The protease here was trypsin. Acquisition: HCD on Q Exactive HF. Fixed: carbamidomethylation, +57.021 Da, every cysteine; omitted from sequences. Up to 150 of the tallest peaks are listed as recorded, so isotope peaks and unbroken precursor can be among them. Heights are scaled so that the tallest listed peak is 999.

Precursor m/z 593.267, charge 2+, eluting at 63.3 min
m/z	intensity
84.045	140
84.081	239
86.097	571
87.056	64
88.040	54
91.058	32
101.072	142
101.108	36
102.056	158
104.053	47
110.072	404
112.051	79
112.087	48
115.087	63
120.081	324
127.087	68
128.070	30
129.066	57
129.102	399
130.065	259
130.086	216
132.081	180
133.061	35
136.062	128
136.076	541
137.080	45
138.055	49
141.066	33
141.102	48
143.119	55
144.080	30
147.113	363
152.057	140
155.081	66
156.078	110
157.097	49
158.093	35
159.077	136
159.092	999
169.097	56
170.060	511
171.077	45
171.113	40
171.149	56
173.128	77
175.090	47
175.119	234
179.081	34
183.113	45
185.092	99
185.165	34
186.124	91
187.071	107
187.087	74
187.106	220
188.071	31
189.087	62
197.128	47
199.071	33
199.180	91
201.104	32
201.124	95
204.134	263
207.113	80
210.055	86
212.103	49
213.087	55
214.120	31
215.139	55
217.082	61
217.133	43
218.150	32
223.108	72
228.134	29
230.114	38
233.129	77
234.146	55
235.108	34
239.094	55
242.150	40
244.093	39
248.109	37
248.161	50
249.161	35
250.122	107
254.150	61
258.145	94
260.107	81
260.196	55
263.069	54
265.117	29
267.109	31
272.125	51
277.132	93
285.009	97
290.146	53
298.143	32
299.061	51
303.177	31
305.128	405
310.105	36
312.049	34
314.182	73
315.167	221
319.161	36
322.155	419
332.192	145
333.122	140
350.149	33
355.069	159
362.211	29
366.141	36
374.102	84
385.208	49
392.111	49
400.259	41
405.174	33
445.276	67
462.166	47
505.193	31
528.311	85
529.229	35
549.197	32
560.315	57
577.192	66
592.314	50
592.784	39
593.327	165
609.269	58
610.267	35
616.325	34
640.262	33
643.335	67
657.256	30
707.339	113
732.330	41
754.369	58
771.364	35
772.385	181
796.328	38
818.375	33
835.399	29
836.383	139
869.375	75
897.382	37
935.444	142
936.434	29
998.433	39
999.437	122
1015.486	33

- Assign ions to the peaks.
  147.113 → y1 +K
204.134 → y2 +G
332.192 → y3 +Q
445.276 → y4 +L
707.339 → y6 +DM[+15.9949]
836.383 → y7 +E
999.437 → y8 +Y
350.149 → b2 +WY
129.102 → y1-H2O
130.086 → y1-NH3
186.124 → y2-H2O
187.106 → y2-NH3
314.182 → y3-H2O
315.167 → y3-NH3
528.311 → y5-CH4SO
772.385 → y7-CH4SO
818.375 → y7-H2O
935.444 → y8-CH4SO
322.155 → a2
374.102 → int EDM[+15.9949]-H2O
392.111 → int EDM[+15.9949]
505.193 → int EDM[+15.9949]L
84.045 → imm. E-H2O
84.081 → imm. K-NH3
86.097 → imm. L/I
88.040 → imm. D
101.072 → imm. Q
101.108 → imm. K
102.056 → imm. E
104.053 → imm. M
136.076 → imm. Y
159.092 → imm. W
137.080 → imm. Y isotope

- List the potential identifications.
    WYEDM[+15.9949]LQGK 99%

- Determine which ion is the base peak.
  The peak at m/z 159.092 is imm. W: the immonium ion of tryptophan.

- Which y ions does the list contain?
  y1, y2, y3, y4, y6, y7 and y8.